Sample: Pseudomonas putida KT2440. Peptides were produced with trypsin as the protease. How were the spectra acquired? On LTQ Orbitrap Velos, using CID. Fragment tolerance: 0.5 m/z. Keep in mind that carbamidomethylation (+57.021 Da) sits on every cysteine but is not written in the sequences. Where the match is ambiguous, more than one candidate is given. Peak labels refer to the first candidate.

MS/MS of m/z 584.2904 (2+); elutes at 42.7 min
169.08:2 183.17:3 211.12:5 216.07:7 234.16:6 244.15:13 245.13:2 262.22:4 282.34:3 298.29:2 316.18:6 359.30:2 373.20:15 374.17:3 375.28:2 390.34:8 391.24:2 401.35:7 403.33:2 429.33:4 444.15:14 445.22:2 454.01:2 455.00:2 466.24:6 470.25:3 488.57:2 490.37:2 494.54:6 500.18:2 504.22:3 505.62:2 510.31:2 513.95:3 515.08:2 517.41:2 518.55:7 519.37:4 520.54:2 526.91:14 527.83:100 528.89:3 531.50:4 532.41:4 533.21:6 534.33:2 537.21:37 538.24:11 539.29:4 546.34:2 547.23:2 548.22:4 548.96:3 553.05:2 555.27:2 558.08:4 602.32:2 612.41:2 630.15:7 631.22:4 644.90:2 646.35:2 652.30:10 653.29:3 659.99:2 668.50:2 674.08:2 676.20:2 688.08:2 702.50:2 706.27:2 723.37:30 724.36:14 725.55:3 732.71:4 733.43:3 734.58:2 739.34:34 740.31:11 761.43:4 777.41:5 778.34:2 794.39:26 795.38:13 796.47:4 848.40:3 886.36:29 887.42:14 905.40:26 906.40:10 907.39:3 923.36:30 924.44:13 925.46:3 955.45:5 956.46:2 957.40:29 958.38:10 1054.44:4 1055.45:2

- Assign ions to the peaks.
  527.83 is y9^2 | 537.21 is y4 | 739.34 is y6 | 886.36 is y7 | 957.40 is y8 | 444.15 is y7^2 | 887.42 is y7 iso1 | 538.24 is y4 iso1 | 740.31 is y6 iso1 | 652.30 is y5 | 958.38 is y8 iso1 | 466.24 is y3 | 211.12 is b2 | 429.33 is b4 | 1054.44 is y9 | 653.29 is y5 iso1 | 183.17 is a2 | 1055.45 is y9 iso1

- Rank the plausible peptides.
  1) LPAFSDAYQR [99%]